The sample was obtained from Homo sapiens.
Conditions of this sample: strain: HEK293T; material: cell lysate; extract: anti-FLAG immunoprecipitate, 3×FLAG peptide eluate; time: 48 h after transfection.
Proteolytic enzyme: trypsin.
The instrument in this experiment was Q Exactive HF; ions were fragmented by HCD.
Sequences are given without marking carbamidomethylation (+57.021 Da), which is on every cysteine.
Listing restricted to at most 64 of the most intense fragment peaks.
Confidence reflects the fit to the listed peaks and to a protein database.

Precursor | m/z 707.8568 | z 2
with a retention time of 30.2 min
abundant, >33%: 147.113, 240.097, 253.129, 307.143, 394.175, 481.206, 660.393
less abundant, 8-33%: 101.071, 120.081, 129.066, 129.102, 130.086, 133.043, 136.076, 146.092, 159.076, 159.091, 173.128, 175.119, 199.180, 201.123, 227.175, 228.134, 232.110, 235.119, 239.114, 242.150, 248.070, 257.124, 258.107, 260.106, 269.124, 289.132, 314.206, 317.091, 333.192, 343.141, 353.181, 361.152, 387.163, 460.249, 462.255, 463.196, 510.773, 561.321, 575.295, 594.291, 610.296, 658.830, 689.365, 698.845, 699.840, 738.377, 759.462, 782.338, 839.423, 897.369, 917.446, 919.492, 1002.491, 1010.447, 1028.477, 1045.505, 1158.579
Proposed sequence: QQIQNDLNQWK [99%]
Mass error: -0.7 ppm; Bonds covered: 6 of 10; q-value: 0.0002; Source protein: Desmoplakin (DSP, P15924); Location: 1858-1868; Observed mass: 1413.699 Da
Explained peaks: a1 at 101.071, y1-H2O at 129.102, y1-NH3 at 130.086, y1 at 147.113, immonium W at 159.091, b2-H2O at 239.114, b2-NH3 at 240.097, b2 at 257.124, y2 at 333.192, b3-NH3 at 353.181, y4 at 575.295, b5-H2O at 594.291, precursor-H2O++ at 698.845, y7 at 917.446, y8-NH3 at 1028.477, y8 at 1045.505, y9 at 1158.579